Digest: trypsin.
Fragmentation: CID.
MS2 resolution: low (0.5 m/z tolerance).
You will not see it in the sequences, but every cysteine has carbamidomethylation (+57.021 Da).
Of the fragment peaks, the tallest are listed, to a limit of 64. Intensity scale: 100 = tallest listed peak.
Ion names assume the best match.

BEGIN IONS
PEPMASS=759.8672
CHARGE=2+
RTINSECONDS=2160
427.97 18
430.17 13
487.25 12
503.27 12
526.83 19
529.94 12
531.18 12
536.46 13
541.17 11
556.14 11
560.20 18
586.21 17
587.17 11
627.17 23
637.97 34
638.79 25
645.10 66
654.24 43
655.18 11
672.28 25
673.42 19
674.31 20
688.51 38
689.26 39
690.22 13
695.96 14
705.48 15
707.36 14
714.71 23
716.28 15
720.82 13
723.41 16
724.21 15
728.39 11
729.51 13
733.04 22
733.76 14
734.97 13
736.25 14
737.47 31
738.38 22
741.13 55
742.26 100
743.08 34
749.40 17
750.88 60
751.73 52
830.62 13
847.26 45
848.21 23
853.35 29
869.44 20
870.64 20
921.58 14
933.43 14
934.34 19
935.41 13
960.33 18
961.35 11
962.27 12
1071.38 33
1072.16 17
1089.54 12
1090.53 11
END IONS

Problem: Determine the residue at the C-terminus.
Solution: That is lysine (K).

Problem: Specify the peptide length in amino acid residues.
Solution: The peptide is 16 residues long.

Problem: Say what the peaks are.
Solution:
560.20  y6
689.26  y7 +E
847.26  y9 +SA
960.33  y10 +I
1089.54  y11 +E
430.17  b5
672.28  b7 +EI
541.17  b6-18
654.24  b7-18
750.88  parent-18(2+)
655.18  b7-18 isotope
690.22  y7 isotope
848.21  y9 isotope
961.35  y10 isotope

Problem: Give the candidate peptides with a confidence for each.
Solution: AATGEEISAEDLGGAK
Estimated probability: 0.99

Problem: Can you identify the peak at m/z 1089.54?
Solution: The peak at m/z 1089.54 comes from y11, that is, the last 11 residues (EISAEDLGGAK), charge 1+.

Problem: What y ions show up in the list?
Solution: y6, y7, y9, y10 and y11.

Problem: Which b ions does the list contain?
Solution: b5 and b7.

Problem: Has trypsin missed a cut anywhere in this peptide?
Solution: Missed cleavages: none.